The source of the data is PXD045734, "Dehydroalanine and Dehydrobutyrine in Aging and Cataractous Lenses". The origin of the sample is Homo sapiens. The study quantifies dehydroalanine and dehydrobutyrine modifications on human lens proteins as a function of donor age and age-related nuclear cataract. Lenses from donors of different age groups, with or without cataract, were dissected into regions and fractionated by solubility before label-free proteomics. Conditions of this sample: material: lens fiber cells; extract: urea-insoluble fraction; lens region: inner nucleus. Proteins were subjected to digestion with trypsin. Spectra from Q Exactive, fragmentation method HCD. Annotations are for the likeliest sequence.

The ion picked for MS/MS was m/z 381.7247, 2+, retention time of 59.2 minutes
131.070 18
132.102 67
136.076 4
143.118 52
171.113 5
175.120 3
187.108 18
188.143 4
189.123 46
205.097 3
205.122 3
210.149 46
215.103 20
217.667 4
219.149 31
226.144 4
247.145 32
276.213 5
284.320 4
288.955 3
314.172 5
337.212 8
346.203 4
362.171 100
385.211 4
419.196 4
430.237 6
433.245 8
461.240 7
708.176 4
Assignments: y1 at 132.10, y2-H2O at 171.11, internal VD-CO at 187.11, y2 at 189.12, internal VD at 215.10, a2 at 219.15, b2 at 247.15, internal VDV at 314.17, b3 at 362.17, internal DVLG at 385.21, a4 at 433.25, b4 at 461.24
Top candidate: FVDVLGL 0.95
Mods: none
Chemical formula: C37H59N7O10
Calculated mass: 761.4323 Da
Error: +3.3 ppm
Backbone bonds with an ion: 5 of 6
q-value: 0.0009
Protein's organism: Homo sapiens
Observed mass: 761.435 Da